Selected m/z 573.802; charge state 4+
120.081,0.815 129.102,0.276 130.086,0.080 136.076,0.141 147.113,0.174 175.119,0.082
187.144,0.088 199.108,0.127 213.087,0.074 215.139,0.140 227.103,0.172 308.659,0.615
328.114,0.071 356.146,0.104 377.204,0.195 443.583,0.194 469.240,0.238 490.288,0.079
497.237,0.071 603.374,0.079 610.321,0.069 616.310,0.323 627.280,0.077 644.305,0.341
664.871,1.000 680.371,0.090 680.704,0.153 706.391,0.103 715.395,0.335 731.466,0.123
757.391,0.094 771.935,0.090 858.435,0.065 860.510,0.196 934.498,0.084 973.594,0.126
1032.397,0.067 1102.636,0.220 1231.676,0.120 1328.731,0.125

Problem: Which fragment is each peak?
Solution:
| m/z | ion |
|---|---|
| 147.113 | y1 |
| 377.204 | y3 |
| 490.288 | y4 |
| 603.374 | y5 |
| 731.466 | y6 |
| 860.510 | y7 |
| 973.594 | y8 |
| 1102.636 | y9 |
| 1231.676 | y10 |
| 1328.731 | y11 |
| 664.871 | y11++ |
| 443.583 | y11+++ |
| 715.395 | y12++ |
| 771.935 | y13++ |
| 129.102 | y1-H2O |
| 130.086 | y1-NH3 |
| 706.391 | y12-H2O++ |
| 187.144 | internal IT-CO |
| 199.108 | internal TP |
| 215.139 | internal IT |
| 227.103 | internal PE |
| 356.146 | internal PEE |
| 120.081 | imm. F |

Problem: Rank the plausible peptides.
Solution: [Acetyl]-FNEM[Oxidation]GIITPEEIEKLITEK, 0.90